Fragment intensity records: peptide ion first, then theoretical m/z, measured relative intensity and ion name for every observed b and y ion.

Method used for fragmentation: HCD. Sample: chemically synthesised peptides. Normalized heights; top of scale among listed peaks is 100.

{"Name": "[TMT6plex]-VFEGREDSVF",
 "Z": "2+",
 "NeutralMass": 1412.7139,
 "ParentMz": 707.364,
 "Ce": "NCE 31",
 "mz_array": [166.086,265.155,329.239,409.740,474.261,476.307,531.775,575.291,605.350,624.825,662.371,809.379,938.421,1062.542,1085.490,1149.574],
 "intensity_array": [11,4,24,10,5,8,100,29,26,41,6,23,7,2,42,3],
 "label": ["y1","y2","b1","b5(2+)","b6(2+)","b2","b7(2+)","b8(2+)","b3","b9(2+)","b4","y7","y8","b7","y9","b8"]}

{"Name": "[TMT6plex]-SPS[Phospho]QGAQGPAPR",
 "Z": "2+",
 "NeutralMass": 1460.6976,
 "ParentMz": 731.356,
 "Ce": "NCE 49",
 "mz_array": [175.119,272.172,317.202,343.209,440.262,497.283,625.342,696.379,753.400,881.459],
 "intensity_array": [59,51,100,9,25,43,11,9,21,11],
 "label": ["y1","y2","b1","y3","y4","y5","y6","y7","y8","y9"]}

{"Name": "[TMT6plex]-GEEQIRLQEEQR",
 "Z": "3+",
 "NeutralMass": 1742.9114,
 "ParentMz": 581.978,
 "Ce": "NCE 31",
 "mz_array": [175.119,303.178,545.277,600.328,656.857,673.335,721.378,785.407,786.419],
 "intensity_array": [14,71,14,14,29,14,100,29,14],
 "label": ["y1","y2","b3","y9(2+)","b9(2+)","b4","b10(2+)","b11(2+)","b5"]}

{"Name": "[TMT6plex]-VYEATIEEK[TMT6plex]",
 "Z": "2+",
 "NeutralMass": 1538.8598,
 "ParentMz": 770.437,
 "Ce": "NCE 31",
 "mz_array": [329.239,376.276,492.302,505.318,621.345,634.361,692.382,747.445,793.429,848.493,906.513,919.530,1035.556,1048.572,1164.599,1211.636],
 "intensity_array": [100,53,36,43,61,43,38,34,36,37,27,52,34,35,25,94],
 "label": ["b1","y1","b2","y2","b3","y3","b4","y4","b5","y5","b6","y6","b7","y7","b8","y8"]}

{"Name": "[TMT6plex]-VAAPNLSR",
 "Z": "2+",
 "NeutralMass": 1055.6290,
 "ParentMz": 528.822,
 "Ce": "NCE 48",
 "mz_array": [175.119,262.151,329.239,375.235,400.276,471.313,489.278,568.366,586.331,657.368,682.409,728.405,795.493],
 "intensity_array": [56,11,43,7,69,100,2,2,13,7,28,14,1],
 "label": ["y1","y2","b1","y3","b2","b3","y4","b4","y5","y6","b5","y7","b6"]}

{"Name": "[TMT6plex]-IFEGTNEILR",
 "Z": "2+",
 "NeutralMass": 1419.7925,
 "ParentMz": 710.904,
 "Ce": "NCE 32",
 "mz_array": [175.119,288.203,343.254,401.287,490.323,530.330,619.365,676.387,745.420,777.434,802.442,891.477,931.484,1020.520,1078.553,1133.604,1246.688],
 "intensity_array": [40,5,40,18,13,4,27,3,3,14,40,20,20,70,100,33,25],
 "label": ["y1","y2","b1","y3","b2","y4","b3","b4","y6","b5","y7","b6","y8","b7","y9","b8","b9"]}

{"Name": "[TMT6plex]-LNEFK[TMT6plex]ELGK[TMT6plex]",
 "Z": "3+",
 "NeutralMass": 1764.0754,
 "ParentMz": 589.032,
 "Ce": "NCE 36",
 "mz_array": [343.254,376.276,433.297,457.297,516.845,545.837,546.381,586.340,590.379,610.358,654.900,666.900,675.424,695.411,711.922,733.408,1032.682,1090.666,1219.709,1308.793,1332.793],
 "intensity_array": [44,17,53,19,21,29,47,40,62,65,23,31,40,14,100,15,5,1,3,2,1],
 "label": ["b1","y1","y2","b2","y5(2+)","b5(2+)","y3","b3","y6(2+)","b6(2+)","y7(2+)","b7(2+)","y4","b8(2+)","y8(2+)","b4","y5","b5","b6","y7","b7"]}